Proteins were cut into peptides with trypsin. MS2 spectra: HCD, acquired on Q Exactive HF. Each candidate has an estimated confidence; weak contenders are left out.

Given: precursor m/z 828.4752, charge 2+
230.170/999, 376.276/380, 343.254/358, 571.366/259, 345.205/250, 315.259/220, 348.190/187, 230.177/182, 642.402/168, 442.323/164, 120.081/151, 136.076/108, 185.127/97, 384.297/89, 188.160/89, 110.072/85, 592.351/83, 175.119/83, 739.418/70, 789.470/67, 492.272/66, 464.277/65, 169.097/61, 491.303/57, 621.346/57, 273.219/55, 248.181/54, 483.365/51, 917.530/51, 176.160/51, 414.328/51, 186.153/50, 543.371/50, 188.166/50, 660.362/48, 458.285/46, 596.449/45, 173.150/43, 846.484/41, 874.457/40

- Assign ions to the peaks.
  120.08: imm F
230.17: intact tag
315.26: a1
343.25: b1
376.28: y1
414.33: a2
442.32: b2
491.30: y2
543.37: a3
571.37: b3
592.35: y3
642.40: b4
739.42: y4
789.47: b5
917.53: b6

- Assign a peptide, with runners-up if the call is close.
  [+229.1629]-LVQ[+0.9840]AFQFTDK[+229.1629]
Probability: 99%

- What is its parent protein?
  Peroxiredoxin-1 (PRDX1, Q06830), residues 159 to 168.

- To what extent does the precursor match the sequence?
  theoretical_mz=828.4741; error=+1.4 ppm.

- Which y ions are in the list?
  y1, y2, y3 and y4.